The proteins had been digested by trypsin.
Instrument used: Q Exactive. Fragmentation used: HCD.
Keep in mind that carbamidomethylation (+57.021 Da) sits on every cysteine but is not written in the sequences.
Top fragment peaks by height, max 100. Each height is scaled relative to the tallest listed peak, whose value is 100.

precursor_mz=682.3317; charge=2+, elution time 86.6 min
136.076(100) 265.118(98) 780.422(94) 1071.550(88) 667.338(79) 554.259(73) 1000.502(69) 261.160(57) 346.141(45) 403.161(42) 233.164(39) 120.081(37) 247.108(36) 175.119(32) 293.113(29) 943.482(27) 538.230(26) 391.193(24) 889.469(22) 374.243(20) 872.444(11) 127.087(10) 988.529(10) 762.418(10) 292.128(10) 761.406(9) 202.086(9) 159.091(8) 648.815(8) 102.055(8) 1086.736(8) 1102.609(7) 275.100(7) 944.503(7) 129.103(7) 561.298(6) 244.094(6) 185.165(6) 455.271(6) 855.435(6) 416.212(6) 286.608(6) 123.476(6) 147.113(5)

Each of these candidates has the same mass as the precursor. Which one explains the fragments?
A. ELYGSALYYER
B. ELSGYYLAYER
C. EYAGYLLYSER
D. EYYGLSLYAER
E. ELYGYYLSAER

C, i.e. EYAGYLLYSER. Ion types: b and y; matched: 1 for A, 1 for B, 9 for C, 3 for D and 1 for E.

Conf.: high, 99%
Labelled peaks: 102.055 (a1) | 136.076 (immonium Y) | 175.119 (y1) | 265.118 (a2) | 275.100 (b2-H2O) | 292.128 (YAG internal) | 293.113 (b2) | 346.141 (b3-H2O) | 391.193 (y3) | 403.161 (b4-H2O) | 554.259 (y4) | 667.338 (y5) | 762.418 (y6-H2O) | 780.422 (y6) | 943.482 (y7) | 1000.502 (y8) | 1071.550 (y9)